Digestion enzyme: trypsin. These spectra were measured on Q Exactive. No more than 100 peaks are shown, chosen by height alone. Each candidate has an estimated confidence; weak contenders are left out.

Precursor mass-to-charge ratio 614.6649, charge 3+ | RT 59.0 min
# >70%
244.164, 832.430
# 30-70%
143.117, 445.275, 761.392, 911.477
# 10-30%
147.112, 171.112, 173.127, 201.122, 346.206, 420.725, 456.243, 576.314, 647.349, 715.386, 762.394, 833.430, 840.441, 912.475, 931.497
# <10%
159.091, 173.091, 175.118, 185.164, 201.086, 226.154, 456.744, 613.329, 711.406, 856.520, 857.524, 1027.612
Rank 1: ATKEPIAEAVANAMVGAAK
How sure: 0.99
Monoisotopic mass: 1840.9717 Da | Bonds covered: 11 of 18 | Residues the ladder does not order: A1-T2, K3-A7, G16-A18
Ions assigned: 832.43 y9, 761.39 y8, 911.48 b9, 445.28 y5, 143.12 internal AV-CO, 147.11 y1, 346.21 y4, 647.35 y7, 833.43 y9 M+1, 201.12 y2-NH3, 840.44 b8, 576.31 y6, 171.11 internal AV, 456.24 b9^2+, 912.48 b9 M+1, 931.50 y10, 420.73 b8^2+, 762.39 y8 M+1, 456.74 b9^2+ M+1, 201.09 internal AE, 173.09 b2, 711.41 b7